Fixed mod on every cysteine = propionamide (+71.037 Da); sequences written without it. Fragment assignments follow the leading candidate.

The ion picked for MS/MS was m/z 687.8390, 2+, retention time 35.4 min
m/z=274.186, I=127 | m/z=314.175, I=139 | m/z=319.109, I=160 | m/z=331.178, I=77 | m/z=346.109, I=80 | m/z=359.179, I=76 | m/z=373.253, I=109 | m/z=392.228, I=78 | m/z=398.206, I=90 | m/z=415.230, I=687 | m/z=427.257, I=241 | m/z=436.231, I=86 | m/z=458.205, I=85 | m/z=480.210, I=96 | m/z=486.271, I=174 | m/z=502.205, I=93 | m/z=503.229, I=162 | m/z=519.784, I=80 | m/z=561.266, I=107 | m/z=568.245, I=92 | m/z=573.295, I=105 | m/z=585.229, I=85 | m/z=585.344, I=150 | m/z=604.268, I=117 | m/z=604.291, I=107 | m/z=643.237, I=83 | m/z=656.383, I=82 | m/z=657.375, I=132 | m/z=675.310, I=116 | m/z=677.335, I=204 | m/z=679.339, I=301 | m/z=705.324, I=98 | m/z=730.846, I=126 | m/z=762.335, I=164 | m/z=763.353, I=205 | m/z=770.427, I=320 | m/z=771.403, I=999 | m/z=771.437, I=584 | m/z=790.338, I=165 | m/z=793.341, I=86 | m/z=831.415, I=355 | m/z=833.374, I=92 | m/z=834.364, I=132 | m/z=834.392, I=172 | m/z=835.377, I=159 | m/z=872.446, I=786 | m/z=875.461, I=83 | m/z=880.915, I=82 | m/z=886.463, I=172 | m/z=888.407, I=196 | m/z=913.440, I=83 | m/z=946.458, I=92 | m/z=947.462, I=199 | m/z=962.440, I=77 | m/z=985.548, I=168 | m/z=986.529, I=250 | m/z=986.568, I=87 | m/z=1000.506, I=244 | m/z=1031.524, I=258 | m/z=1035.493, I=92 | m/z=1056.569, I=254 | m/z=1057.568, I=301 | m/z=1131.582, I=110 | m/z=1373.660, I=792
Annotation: 319.109 -> b3; 359.179 -> internal CAL; 398.206 -> y4-NH3; 415.230 -> y4; 486.271 -> y5; 503.229 -> b5; 519.784 -> y11-H2O++; 585.344 -> y6; 604.268 -> b6; 656.383 -> y7; 771.403 -> y8; 790.338 -> b8; 872.446 -> y9; 985.548 -> y10; 1056.569 -> y11; 1057.568 -> y11 isotope
First choice: SGCALTDAVAPGNK - 0.99
PTMs: only the fixed ones | Molecular formula: C56H95N17O21S | Monoisotopic mass: 1373.6609 Da | Precursor error: +1.8 ppm | Share of listed intensity explained: 36% | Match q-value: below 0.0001 | Organism: Homo sapiens

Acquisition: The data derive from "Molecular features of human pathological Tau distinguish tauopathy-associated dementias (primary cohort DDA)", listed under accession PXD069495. The sample material stems from Homo sapiens. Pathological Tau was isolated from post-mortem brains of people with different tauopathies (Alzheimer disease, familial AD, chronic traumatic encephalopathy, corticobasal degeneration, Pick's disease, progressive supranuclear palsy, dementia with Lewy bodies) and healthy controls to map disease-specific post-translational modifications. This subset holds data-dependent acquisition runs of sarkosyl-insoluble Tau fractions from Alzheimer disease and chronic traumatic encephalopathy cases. Sample details: material: cerebral cortex; clinical group: Alzheimer disease; extract: sarkosyl-insoluble fraction. Digestion enzyme: trypsin. The data come from timsTOF Pro.